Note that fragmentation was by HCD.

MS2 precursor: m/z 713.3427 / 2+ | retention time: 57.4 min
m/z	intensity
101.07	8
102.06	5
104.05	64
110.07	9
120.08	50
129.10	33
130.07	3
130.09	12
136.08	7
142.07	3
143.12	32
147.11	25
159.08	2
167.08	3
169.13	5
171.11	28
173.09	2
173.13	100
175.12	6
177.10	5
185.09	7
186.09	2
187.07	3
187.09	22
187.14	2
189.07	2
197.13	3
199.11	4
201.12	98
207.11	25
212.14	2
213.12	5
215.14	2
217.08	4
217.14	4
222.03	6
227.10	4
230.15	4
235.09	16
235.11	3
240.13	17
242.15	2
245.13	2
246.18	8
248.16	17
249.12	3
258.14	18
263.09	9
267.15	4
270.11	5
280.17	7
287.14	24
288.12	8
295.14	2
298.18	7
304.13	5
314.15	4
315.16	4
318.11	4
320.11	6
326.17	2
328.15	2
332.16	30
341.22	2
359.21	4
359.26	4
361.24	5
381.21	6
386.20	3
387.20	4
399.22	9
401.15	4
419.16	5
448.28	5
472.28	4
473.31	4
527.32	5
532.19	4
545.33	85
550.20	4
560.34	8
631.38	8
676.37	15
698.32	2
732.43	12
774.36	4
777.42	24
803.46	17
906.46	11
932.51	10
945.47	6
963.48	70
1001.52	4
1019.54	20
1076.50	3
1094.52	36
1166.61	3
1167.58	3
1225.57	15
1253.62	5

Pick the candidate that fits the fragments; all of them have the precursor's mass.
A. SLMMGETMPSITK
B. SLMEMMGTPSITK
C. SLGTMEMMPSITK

Answer: A

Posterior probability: 0.99
Labelled peaks: 102.06 = immonium E, 104.05 = immonium M, 129.10 = y1-H2O, 130.09 = y1-NH3, 147.11 = y1, 159.08 = internal-GE-CO, 167.08 = internal-PS-H2O, 173.13 = a2, 185.09 = internal-PS, 187.07 = internal-GE, 187.14 = internal-IT-CO, 189.07 = internal-MG, 197.13 = internal-IT-H2O, 201.12 = b2, 215.14 = internal-IT, 217.14 = internal-LM-CO, 230.15 = y2-H2O, 235.09 = internal-MM-CO, 245.13 = internal-LM, 248.16 = y2, 263.09 = internal-MM, 280.17 = internal-PSI-H2O, 298.18 = internal-PSI, 314.15 = b3-H2O, 318.11 = internal-MGE, 320.11 = internal-MMG, 332.16 = b3, 361.24 = y3, 399.22 = internal-PSIT, 419.16 = internal-MGET, 448.28 = y4, 527.32 = y5-H2O, 545.33 = y5, 676.37 = y6, 777.42 = y7, 906.46 = y8, 945.47 = y9-H2O, 963.48 = y9, 1076.50 = y10-H2O, 1094.52 = y10, 1225.57 = y11